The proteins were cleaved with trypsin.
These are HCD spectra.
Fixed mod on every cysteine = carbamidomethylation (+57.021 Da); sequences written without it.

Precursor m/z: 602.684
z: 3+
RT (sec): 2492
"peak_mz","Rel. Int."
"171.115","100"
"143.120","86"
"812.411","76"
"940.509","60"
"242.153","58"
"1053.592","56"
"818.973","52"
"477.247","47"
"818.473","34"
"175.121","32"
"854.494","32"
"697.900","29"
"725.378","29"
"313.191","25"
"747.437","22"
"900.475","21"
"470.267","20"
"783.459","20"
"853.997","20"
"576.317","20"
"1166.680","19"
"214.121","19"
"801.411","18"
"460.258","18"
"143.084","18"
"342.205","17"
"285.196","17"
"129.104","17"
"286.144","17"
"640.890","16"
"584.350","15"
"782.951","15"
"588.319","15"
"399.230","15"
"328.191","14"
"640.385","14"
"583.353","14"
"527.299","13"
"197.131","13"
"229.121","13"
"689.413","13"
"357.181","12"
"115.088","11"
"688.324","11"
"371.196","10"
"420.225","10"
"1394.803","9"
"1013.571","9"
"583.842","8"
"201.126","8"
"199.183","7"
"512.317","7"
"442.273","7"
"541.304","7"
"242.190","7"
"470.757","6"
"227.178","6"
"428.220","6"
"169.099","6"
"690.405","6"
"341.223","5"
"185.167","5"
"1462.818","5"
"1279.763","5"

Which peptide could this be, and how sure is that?
VAAAVDLIIKSHQGLDR, very high

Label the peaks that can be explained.
| m/z | ion |
|---|---|
| 175.12 | y1 |
| 460.26 | y4 |
| 588.32 | y5 |
| 725.38 | y6 |
| 812.41 | y7 |
| 940.51 | y8 |
| 470.76 | y8++ |
| 1053.59 | y9 |
| 527.30 | y9++ |
| 1166.68 | y10 |
| 583.84 | y10++ |
| 1279.76 | y11 |
| 640.39 | y11++ |
| 1394.80 | y12 |
| 697.90 | y12++ |
| 747.44 | y13++ |
| 782.95 | y14++ |
| 818.47 | y15++ |
| 854.00 | y16++ |
| 171.12 | b2 |
| 242.15 | b3 |
| 313.19 | b4 |
| 143.12 | a2 |
| 285.20 | a4 |
| 115.09 | internal AA-CO |
| 143.08 | internal AA |
| 199.18 | internal LI-CO |
| 201.13 | internal DL-CO |
| 214.12 | internal AAA |
| 227.18 | internal LI |
| 229.12 | internal DL |
| 242.19 | internal IK |
| 286.14 | internal AVD |
| 328.19 | internal VDL |
| 342.21 | internal DLI |
| 357.18 | internal AAVD |
| 399.23 | internal AVDL |
| 640.89 | y11++ isotope |
| 783.46 | y14++ isotope |
| 818.97 | y15++ isotope |
| 854.49 | y16++ isotope |

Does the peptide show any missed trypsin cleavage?
The count is 1, after K10.

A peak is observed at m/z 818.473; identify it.
Peak at m/z 818.473, assigned y15++: the last 15 residues (AAVDLIIKSHQGLDR), charge 2+.

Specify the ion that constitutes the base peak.
m/z 171.115, ion b2, the first 2 residues (VA), charge 1+.

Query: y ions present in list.
y1, y4, y5, y6, y7, y8, y9, y10, y11, y12, y13, y14, y15 and y16.